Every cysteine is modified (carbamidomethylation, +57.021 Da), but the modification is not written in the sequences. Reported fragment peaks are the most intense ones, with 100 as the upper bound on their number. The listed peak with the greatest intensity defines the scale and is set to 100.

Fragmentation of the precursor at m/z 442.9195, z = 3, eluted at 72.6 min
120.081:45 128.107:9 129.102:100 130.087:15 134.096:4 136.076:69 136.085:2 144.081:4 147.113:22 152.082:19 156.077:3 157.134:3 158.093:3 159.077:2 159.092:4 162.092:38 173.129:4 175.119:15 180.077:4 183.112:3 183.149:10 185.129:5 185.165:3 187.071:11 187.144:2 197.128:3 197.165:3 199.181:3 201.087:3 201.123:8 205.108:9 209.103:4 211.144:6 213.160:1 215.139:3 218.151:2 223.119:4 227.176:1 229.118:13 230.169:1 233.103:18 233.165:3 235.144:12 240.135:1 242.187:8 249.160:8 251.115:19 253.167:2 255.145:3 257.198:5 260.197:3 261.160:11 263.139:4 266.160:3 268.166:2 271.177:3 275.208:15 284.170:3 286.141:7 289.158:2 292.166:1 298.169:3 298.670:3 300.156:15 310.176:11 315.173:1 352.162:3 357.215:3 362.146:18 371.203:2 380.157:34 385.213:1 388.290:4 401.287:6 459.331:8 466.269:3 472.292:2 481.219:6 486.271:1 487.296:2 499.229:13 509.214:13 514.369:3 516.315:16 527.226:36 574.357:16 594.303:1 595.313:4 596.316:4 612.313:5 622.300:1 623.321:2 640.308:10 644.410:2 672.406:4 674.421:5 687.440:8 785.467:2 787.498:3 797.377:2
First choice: (ac)-HAEFILDALKK
Conf.: 0.85
Lower-ranked matches: another sequence or form (prob. 0.15)
Mods: acetylation on the N-terminus
Elemental formula: C62H99N15O17
Calculated mass: 1325.7343 Da
Cleavages seen: 10 of 10
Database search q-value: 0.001
Species: Treponema denticola
Neutral mass: 1325.737 Da
Interpreted peaks: 120.081 -> Imm-F | 129.102 -> y(1)-H2O | 130.087 -> y(1)-NH3 | 147.113 -> y(1) | 152.082 -> a(1) | 180.077 -> b(1) | 223.119 -> a(2) | 230.169 -> y(4) 2+ | 233.103 -> b(2)-H2O | 251.115 -> b(2) | 257.198 -> y(2)-H2O | 275.208 -> y(2) | 300.156 -> LDA internal | 352.162 -> a(3) | 362.146 -> b(3)-H2O | 380.157 -> b(3) | 388.290 -> y(3) | 459.331 -> y(4) | 499.229 -> a(4) | 509.214 -> b(4)-H2O | 527.226 -> b(4) | 574.357 -> y(5) | 612.313 -> a(5) | 622.300 -> b(5)-H2O | 640.308 -> b(5) | 687.440 -> y(6)

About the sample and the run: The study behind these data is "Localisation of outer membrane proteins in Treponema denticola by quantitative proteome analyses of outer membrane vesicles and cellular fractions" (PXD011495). The sample was taken from Treponema denticola ATCC 35405. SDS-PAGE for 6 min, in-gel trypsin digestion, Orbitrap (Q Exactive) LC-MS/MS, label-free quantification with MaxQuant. Sample details: strain: ATCC 35405. The protease here was trypsin. Instrument: Q Exactive, HCD.